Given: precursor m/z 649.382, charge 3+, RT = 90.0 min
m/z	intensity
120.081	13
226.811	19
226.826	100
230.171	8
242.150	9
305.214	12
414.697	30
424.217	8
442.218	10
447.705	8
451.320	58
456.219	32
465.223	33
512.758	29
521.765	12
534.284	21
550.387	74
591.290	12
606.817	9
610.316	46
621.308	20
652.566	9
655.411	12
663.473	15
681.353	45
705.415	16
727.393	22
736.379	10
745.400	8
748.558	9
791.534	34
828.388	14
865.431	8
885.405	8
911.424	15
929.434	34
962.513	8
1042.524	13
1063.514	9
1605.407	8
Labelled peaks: {"451.320": "y1 +K(+304.21)", "550.387": "y2 +V", "663.473": "y3 +I", "791.534": "y5 +GA", "534.284": "b2 +(+304.21)-DN", "681.353": "b3 +F", "828.388": "b4 +M(+15.99)", "929.434": "b5 +T", "1042.524": "b6 +L", "911.424": "b5-18", "242.150": "internal LGA", "120.081": "F immonium", "305.214": "intact tag"}
Proposed peptide: (+304.21)-DNFM(+15.99)TLLGAIVK(+304.21)
ID confidence: high
Other candidates: n/a
Elemental formula: C76[13C]14H150N16[15N]4O24S | Share of listed intensity explained: 41% | Bond coverage: 9 of 11 | From protein: Large ribosomal subunit protein uL1 (rplA, Q6MJ04) | Residues: 185-196

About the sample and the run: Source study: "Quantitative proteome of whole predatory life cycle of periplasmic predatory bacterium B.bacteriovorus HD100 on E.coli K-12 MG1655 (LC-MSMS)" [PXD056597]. Taxon: Bdellovibrio bacteriovorus HD100. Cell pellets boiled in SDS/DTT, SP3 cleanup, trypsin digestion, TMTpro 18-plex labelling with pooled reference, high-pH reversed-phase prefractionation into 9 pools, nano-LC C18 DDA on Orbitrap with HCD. The sample: strain: HD100 and K-12 MG1655; material: cell pellet; genotype: wild type; medium: Ca/HEPES buffer. Digestion: trypsin. Acquisition instrument: Orbitrap Fusion Lumos.